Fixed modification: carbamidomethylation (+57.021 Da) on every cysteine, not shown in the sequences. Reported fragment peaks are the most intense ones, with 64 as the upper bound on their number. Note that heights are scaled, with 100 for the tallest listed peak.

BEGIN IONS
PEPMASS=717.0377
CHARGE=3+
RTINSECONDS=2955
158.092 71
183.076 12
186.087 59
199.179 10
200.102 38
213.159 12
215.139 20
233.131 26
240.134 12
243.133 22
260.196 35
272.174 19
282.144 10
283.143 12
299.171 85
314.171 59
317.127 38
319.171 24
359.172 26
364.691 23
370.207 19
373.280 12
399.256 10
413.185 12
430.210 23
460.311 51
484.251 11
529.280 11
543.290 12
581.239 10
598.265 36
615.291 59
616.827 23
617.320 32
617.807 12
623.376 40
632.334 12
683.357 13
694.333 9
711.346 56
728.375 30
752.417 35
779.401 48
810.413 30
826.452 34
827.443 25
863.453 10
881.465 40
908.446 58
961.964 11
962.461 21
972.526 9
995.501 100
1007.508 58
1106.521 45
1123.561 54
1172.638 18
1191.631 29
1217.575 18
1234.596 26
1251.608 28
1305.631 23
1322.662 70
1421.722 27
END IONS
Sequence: NALANMLVAQQNEEYSLIK
Probability correct: 99%
Other contenders: n/a
PTMs: none | Chemical formula: C93H153N25O31S | Calculated mass: 2148.0885 Da | Mass error: +1.3 ppm | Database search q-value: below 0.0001 | Protein: Coatomer subunit beta (NEZAVI_LOCUS3390, A0A9P0H072) | Taxon: Nezara viridula | Observed mass: 2148.091 Da
Explained peaks:
a2 158.092
b2 186.087
int AQ 200.102
int LV 213.159
y2 260.196
b3-NH3 282.144
b3 299.171
int ANM 317.127
int NML 359.172
b4 370.207
y3 373.280
int LANM 430.210
y4 460.311
b5 484.251
b6-NH3 598.265
b6 615.291
y5 623.376
b7-NH3 711.346
b7 728.375
y6 752.417
b8-NH3 810.413
b8 827.443
y7-H2O 863.453
y7 881.465
y8 995.501
y9 1123.561
y10-NH3 1234.596
y10 1251.608
y11-NH3 1305.631
y11 1322.662
y12 1421.722

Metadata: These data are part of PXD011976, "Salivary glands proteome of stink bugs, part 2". Taxonomy: Nezara viridula. Recorded for this sample: material: salivary glands; sex and stage: mature female; extract: soluble protein extract, trypsin digest. Enzyme used for proteolysis: trypsin. Tandem mass spectra were obtained on Q Exactive Plus.